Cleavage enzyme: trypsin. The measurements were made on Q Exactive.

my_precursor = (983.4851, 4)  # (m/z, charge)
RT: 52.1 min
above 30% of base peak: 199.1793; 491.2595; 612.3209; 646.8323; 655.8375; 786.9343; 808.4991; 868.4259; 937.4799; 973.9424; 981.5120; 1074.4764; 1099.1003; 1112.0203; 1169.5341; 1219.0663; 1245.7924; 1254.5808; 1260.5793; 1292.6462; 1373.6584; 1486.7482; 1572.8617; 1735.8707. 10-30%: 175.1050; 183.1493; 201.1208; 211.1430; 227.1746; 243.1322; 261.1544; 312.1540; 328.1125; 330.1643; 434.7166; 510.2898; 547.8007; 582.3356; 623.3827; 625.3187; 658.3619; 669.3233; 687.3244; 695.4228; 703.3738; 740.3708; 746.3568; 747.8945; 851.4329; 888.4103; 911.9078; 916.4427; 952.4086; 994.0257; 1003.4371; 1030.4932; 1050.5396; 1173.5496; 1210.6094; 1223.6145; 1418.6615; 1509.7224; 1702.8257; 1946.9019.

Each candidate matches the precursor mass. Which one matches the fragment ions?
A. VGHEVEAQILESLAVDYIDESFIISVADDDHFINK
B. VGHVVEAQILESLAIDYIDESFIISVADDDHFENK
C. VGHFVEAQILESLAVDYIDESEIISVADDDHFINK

C

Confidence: firm
Ion assignments: 1260.5793 y11, 981.5120 b9, 1254.5808 y22^2+, 646.8323 b12-H2O^2+, 868.4259 b8, 1169.5341 y20^2+, 1219.0663 y21^2+, 1373.6584 y12, 1074.4764 y9, 1112.0203 y19^2+, 491.2595 b9^2+, 973.9424 y17^2+, 1292.6462 b12-H2O, 1486.7482 y13, 199.1793 internal IL-CO, 655.8375 b12^2+, 612.3209 b11^2+, 547.8007 b10^2+, 434.7166 b8^2+, 1173.5496 y10, 1702.8257 y15, 1003.4371 y8, 1946.9019 y17, 740.3708 b7, 916.4427 y16^2+, 312.1540 internal LES-H2O, 227.1746 internal IL, 747.8945 b14^2+, 243.1322 internal LE, 1030.4932 y18^2+, 669.3233 b6, 1223.6145 b11, 703.3738 b13-H2O^2+, 201.1208 internal SL, 261.1544 y2, 888.4103 y7, 658.3619 y5, 330.1643 internal LES, 1050.5396 b19^2+, 687.3244 y18^3+